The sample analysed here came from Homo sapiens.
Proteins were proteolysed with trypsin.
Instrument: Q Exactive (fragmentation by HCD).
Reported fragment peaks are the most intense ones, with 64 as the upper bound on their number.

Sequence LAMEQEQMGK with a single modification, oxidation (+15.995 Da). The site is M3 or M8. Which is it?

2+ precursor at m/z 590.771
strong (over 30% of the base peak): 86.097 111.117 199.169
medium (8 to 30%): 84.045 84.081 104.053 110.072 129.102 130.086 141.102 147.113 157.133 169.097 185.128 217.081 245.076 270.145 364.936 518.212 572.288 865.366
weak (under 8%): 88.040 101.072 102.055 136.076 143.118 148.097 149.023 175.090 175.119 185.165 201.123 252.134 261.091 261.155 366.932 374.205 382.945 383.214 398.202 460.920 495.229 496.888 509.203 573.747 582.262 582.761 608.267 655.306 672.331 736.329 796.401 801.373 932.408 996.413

Checked against y_5 at 608.267, y_6 at 736.329 and y_7 at 865.366: M8 fits, no fit for M3. The peptide is LAMEQEQM[Oxidation]GK, with the modification on M8.

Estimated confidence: confident, 99%
Interpreted peaks: 84.045 (imm E-H2O), 84.081 (imm K-NH3), 86.097 (imm L/I), 101.072 (imm Q), 102.055 (imm E), 104.053 (imm M), 129.102 (y_1-H2O), 130.086 (y_1-NH3), 147.113 (y_1), 157.133 (a_2), 185.128 (b_2), 582.262 (p-NH3(2+)), 608.267 (y_5), 672.331 (y_6-CH4SO), 736.329 (y_6), 801.373 (y_7-CH4SO), 865.366 (y_7), 932.408 (y_8-CH4SO), 996.413 (y_8)